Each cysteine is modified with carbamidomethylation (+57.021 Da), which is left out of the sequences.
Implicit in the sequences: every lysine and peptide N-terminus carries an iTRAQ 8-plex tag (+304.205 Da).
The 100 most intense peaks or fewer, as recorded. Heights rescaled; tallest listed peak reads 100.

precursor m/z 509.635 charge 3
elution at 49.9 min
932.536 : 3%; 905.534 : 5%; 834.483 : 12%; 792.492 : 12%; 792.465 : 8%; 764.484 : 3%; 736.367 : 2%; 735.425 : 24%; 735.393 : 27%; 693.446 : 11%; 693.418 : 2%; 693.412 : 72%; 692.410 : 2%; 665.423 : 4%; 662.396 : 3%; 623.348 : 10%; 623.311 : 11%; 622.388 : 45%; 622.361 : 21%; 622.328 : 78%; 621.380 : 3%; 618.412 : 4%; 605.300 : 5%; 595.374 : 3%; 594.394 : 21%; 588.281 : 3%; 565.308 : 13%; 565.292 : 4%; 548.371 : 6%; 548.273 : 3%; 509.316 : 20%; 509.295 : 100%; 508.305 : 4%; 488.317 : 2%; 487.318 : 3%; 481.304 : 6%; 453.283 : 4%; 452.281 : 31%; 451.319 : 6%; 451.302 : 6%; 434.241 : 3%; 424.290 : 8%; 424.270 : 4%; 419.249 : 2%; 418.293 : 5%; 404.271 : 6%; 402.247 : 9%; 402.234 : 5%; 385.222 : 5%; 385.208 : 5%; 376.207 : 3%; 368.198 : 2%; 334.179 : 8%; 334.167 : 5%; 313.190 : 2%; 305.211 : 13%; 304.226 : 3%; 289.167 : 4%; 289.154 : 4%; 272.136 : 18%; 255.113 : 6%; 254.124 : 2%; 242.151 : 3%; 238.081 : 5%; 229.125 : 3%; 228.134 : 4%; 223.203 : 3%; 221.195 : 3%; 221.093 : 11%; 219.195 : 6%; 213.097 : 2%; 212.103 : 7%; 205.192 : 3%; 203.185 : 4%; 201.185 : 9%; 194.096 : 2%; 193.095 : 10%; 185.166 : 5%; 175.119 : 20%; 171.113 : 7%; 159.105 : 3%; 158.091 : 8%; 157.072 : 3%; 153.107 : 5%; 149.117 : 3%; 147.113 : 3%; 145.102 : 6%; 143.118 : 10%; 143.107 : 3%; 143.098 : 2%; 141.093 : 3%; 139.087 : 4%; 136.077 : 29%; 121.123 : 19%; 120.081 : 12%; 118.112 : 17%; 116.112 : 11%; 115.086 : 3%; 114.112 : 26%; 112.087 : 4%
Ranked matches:
1. FGIAVLGYLNR 99%
Modifications: only the fixed ones
Molecular formula: C65[13C]7H115N18[15N]O17
Monoisotopic mass: 1525.8924 Da
Share of listed intensity explained: 57%
Order not shown by the fragments: G2-I3
Fragment ions:
175.119	y1+
289.167	y2+
402.247	y3+
565.308	y4+
622.328	y5+
735.425	y6+
834.483	y7+
905.534	y8+
452.281	b1+
622.388	b3+
693.412	b4+
792.492	b5+
158.091	y1-NH3+
272.136	y2-NH3+
385.222	y3-NH3+
548.273	y4-NH3+
605.300	y5-NH3+
424.290	a1+
481.304	a2+
594.394	a3+
143.118	int GI-CO
171.113	int GI
193.095	int GY-CO
221.093	int GY
228.134	int LN
242.151	int GIA
334.179	int LGY
112.087	imm. R-NH3
136.077	imm. Y
305.211	intact tag
114.112	reporter ion
116.112	reporter ion
118.112	reporter ion
121.123	reporter ion
453.283	b1+ isotope

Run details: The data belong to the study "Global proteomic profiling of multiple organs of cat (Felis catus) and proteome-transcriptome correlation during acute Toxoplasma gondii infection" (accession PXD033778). The sample material stems from Felis catus. Sample details: time: 7 days post-infection. Digestion of the proteins employed trypsin. Analysis was carried out on TripleTOF 5600.